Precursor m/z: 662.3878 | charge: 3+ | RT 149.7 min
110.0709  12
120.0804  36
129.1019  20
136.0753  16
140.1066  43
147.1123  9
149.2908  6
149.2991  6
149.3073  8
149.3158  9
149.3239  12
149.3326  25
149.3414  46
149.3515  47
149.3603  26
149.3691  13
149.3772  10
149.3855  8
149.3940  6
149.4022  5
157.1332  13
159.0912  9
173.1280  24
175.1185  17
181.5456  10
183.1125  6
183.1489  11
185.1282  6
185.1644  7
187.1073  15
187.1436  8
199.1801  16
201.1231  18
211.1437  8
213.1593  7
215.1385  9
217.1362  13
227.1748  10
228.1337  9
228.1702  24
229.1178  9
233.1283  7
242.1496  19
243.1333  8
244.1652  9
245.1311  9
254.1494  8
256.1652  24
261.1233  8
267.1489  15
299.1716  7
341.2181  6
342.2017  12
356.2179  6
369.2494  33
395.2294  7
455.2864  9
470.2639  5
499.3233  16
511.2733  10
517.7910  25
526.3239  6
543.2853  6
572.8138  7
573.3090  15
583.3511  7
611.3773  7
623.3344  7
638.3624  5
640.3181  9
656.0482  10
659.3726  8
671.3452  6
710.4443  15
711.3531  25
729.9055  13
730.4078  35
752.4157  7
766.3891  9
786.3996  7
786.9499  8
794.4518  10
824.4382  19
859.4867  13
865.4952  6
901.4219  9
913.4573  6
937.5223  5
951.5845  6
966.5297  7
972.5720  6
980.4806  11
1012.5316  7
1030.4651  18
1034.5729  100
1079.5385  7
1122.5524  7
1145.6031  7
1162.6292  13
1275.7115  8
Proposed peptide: K[Propionyl]ALIEVLQPLIAEHQAR - 0.85; else something unlisted - 0.15
Elemental formula: C90H153N25O25 | Calculated monoisotopic mass: 1984.1469 Da | Mass error: -2.7 ppm | From protein: Tryptophan--tRNA ligase, cytoplasmic (WARS1, P23381) | Location: 432-448 | Measured neutral mass: 1984.142 Da | Residues the ladder does not order: K1-A2, H14-A16
Fragment ions:
110.0709 imm(H)
157.1332 a1
175.1185 y1
185.1282 b3^2
228.1702 a2
256.1652 b2
341.2181 VLQ internal
342.2017 IEV internal
356.2179 LIE internal
369.2494 b3
455.2864 LIEV internal
470.2639 EVLQ internal
511.2733 y4
517.7910 y9^2
572.8138 y10-H2O^2
573.3090 y10-NH3^2
611.3773 b5
638.3624 y11^2
640.3181 y5
710.4443 b6
711.3531 y6
752.4157 y13^2
824.4382 y7
865.4952 y15^2
937.5223 y8
951.5845 b8
1034.5729 y9
1145.6031 y10-NH3
1162.6292 y10
1275.7115 y11

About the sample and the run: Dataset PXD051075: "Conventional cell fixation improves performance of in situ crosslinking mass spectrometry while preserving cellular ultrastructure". Organisms in this study: Escherichia coli and Homo sapiens. Recorded for this sample: strain: A549; material: cells; treatment: 4% formaldehyde fixation; dose: 1 mM labeling reagent; time: 30 min labeling; medium: Ham's F-12K with 10% FBS. The protease here was trypsin. Recorded with HCD fragmentation (instrument: Orbitrap Eclipse).